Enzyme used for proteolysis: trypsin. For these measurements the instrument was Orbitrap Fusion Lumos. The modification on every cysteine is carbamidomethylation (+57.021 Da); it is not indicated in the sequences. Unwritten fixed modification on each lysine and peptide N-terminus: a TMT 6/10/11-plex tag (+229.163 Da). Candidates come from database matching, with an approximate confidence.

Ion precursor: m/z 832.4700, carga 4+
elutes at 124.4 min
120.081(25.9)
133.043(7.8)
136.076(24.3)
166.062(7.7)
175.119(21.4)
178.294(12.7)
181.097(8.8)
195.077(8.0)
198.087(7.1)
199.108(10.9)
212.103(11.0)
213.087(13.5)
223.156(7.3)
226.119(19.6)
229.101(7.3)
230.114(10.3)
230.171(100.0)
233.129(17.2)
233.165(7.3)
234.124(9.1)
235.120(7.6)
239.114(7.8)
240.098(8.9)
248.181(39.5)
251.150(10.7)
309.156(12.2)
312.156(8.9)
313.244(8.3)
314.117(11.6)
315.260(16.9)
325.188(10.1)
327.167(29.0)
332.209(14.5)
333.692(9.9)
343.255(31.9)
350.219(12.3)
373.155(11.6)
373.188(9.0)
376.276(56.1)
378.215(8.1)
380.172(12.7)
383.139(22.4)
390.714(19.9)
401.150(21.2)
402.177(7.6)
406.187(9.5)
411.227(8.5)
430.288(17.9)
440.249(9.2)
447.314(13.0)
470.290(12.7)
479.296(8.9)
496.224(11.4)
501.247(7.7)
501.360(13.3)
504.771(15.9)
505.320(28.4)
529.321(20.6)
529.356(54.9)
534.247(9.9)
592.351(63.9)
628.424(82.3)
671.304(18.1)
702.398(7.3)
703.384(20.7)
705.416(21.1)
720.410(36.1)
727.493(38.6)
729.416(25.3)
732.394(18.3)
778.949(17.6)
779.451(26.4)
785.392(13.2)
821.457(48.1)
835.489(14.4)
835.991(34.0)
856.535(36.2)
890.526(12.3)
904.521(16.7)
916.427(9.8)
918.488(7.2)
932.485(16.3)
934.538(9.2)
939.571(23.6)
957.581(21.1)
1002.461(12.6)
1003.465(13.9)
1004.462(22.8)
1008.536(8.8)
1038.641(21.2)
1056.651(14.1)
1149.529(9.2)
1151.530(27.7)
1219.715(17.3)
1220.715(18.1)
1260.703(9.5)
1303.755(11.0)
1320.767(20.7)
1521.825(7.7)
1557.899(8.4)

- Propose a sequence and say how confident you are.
  ISVVVETVYTHVLHPYPTQITQSEK, very high

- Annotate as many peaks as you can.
  230.171: tag ion | 628.424: b4 | 592.351: y3 | 376.276: y1 | 529.356: b3 | 821.457: y5 | 727.493: b5 | 856.535: b6 | 720.410: y4 | 343.255: b1 | 327.167: internal-PTQ | 505.320: y2 | 779.451: b12^2 13C | 729.416: b11^2 | 136.076: imm Y | 939.571: b7-18 | 1038.641: b8-18 | 957.581: b7 | 1320.767: b10 | 703.384: y16^3 | 1220.715: b9 13C | 430.288: b2 | 778.949: b12^2 | 1219.715: b9 | 315.260: a1 | 835.489: b13^2 | 1056.651: b8 | 501.360: a3 | 350.219: internal-HVL | 309.156: internal-PTQ-18 | 212.103: internal-TQ-18 | 199.108: internal-PT | 251.150: internal-LH | 230.114: internal-TQ | 1260.703: y9 | 934.538: y6 | 440.249: internal-PTQI | 181.097: internal-PT-18 | 239.114: internal-TH | 501.247: internal-VYTH | 402.177: internal-YTH | 235.120: internal-HP | 223.156: internal-LH-28 | 702.398: y4-18

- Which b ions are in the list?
  b1, b2, b3, b4, b5, b6, b7, b8, b9, b10, b11, b12 and b13.